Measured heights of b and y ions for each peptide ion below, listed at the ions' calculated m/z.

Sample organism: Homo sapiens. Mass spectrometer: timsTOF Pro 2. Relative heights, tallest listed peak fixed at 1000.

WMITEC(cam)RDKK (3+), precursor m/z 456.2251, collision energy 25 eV
<pre>
	353.687(452) "y5^2"
	418.208(417) "y6^2"
	468.732(578) "y7^2"
	489.220(824) "b7^2"
	525.274(1000) "y8^2"
	590.794(442) "y9^2"
	661.301(337) "b5"
	706.366(116) "y5"
	835.409(513) "y6"
	936.457(673) "y7"
	1049.541(70) "y8"
</pre>

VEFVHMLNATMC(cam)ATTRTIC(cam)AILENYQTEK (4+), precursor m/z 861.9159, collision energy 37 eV
<pre>
	377.203(497) "y3"
	475.255(539) "b4"
	505.262(719) "y4"
	512.751(688) "y8^2"
	571.787(1000) "b10^2"
	604.812(701) "y10^2"
	612.314(754) "b5"
	668.325(665) "y5"
	743.354(144) "b6"
	782.368(407) "y6"
	856.439(545) "b7"
	911.411(545) "y7"
	970.991(545) "y16^2"
	982.463(653) "b17^2"
	1006.510(455) "y17^2"
	1024.495(557) "y8"
	1086.525(683) "y18^2"
	1119.020(371) "b19^2"
	1137.579(425) "y9"
	1142.566(258) "b10"
	1152.045(467) "y19^2"
	1154.539(880) "b20^2"
	1211.081(545) "b21^2"
	1273.607(323) "b11"
</pre>

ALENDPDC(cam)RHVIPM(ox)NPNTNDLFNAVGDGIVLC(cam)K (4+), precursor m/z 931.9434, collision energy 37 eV
<pre>
	307.143(111) "y2"
	420.228(318) "y3"
	480.763(464) "y9^2"
	516.281(338) "y10^2"
	519.296(324) "y4"
	543.241(251) "b5"
	573.303(540) "y11^2"
	632.380(277) "y5"
	646.837(583) "y12^2"
	689.401(426) "y6"
	710.836(467) "b12^2"
	755.321(204) "b7"
	760.893(131) "y14^2"
	804.428(166) "y7"
	832.880(402) "b14^2"
	861.450(1000) "y8"
	868.438(204) "y16^2"
	889.901(373) "b15^2"
	915.351(251) "b8"
	960.518(271) "y9"
	1031.555(227) "y10"
	1045.973(542) "b18^2"
	1102.994(326) "b19^2"
	1145.598(373) "y11"
	1153.051(245) "y21^2"
	1160.508(254) "b20^2"
	1217.050(233) "b21^2"
	1290.584(207) "b22^2"
	1292.667(125) "y12"
	1347.605(370) "b23^2"
	1383.124(257) "b24^2"
	1405.751(242) "y13"
	1420.664(248) "b12"
	1461.169(262) "b26^2"
	1603.735(239) "b29^2"
	1653.269(242) "b30^2"
</pre>